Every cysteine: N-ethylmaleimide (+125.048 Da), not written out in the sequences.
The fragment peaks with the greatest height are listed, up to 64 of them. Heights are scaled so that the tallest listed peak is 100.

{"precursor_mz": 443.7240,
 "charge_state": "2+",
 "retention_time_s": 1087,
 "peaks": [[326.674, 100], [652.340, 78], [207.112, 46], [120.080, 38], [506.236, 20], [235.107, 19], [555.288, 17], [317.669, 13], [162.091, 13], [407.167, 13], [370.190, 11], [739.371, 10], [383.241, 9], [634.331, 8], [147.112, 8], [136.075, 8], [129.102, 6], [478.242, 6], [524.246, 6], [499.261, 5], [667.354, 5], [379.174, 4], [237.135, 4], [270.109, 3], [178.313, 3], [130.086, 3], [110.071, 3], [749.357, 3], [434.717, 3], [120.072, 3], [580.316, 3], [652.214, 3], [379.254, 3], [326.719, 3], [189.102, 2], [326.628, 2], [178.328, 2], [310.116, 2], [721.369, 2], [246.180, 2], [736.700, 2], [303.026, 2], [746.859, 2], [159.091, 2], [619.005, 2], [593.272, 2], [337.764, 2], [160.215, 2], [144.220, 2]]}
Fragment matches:
* 147.112 = y(1)
* 246.180 = y(2)
* 383.241 = y(3)
* 555.288 = y(5)
* 652.340 = y(6)
* 326.674 = y(6)²⁺
* 739.371 = y(7)
* 370.190 = y(7)²⁺
* 235.107 = b(2)
* 129.102 = y(1)-H2O
* 130.086 = y(1)-NH3
* 634.331 = y(6)-H2O
* 317.669 = y(6)-H2O²⁺
* 721.369 = y(7)-H2O
* 207.112 = a(2)
* 434.717 = precursor-H2O²⁺
* 237.135 = int. HV
* 270.109 = int. PGD
* 310.116 = int. GDH
* 407.167 = int. PGDH
* 506.236 = int. PGDHV
* 110.071 = Imm-H
* 120.080 = Imm-F
Match: FSPGDHVK - 99%
Modified residues: none
Calculated monoisotopic mass: 885.4345 Da
Precursor mass error: -1.1 ppm
Bond coverage: 6 of 7

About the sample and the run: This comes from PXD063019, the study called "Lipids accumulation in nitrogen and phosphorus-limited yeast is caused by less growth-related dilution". Species in the dataset: Yarrowia lipolytica and Rhodotorula toruloides. Conditions of this sample: strain: IFO0880; material: cells; method: label-free data-dependent acquisition, Orbitrap Fusion Lumos. Cleaved with trypsin. Precursors were fragmented using HCD.